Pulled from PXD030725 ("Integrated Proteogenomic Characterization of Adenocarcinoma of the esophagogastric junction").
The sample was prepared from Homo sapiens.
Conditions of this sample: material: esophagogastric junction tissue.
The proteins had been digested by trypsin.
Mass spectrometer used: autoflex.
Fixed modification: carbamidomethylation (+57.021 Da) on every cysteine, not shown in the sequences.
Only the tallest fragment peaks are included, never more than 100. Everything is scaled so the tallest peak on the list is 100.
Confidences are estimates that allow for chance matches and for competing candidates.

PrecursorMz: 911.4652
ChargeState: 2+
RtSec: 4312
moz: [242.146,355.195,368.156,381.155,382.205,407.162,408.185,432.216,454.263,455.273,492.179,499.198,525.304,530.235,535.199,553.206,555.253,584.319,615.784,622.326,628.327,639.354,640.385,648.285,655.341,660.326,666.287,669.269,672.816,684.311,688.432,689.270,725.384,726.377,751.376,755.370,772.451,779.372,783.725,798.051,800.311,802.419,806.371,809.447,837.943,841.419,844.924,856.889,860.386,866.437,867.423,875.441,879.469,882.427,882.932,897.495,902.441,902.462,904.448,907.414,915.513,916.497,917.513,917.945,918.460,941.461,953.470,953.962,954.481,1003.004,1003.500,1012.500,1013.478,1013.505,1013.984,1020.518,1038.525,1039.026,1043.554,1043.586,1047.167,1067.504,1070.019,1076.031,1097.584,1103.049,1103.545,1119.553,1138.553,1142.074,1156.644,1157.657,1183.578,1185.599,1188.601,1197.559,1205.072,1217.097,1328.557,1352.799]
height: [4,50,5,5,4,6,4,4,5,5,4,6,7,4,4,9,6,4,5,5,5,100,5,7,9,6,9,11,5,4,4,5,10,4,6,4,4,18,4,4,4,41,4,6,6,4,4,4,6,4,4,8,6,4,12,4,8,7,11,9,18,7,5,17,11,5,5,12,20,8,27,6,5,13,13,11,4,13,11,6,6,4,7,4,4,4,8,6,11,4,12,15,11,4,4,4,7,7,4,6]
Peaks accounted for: 639.354 (y7) | 802.419 (y8) | 915.513 (y9) | 1043.554 (y10) | 1156.644 (y11) | 809.447 (y16^2) | 837.943 (y17^2) | 553.206 (b6) | 666.287 (b7) | 779.372 (b8) | 1020.518 (b10) | 1183.578 (b11) | 622.326 (y7-17) | 535.199 (b6-18) | 648.285 (b7-18) | 1003.500 (b10-17) | 751.376 (a8) | 879.469 (precursor-64^2) | 902.462 (precursor-18^2) | 1157.657 (y11 13C)
Assignment: M[Oxidation]GGFGSIIQLYPGGGPVR (prob. 0.90)
Elemental formula: C82H128N22O23S | Theoretical neutral mass: 1820.9243 Da | Mass error: -4.7 ppm | Cleavages seen: 8 of 17 | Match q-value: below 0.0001 | Source protein: tRNA (adenine(58)-N(1))-methyltransferase non-catalytic subunit TRM6 (TRMT6, Q9UJA5) | Residues whose order the peaks leave open: G3-S6, P12-R18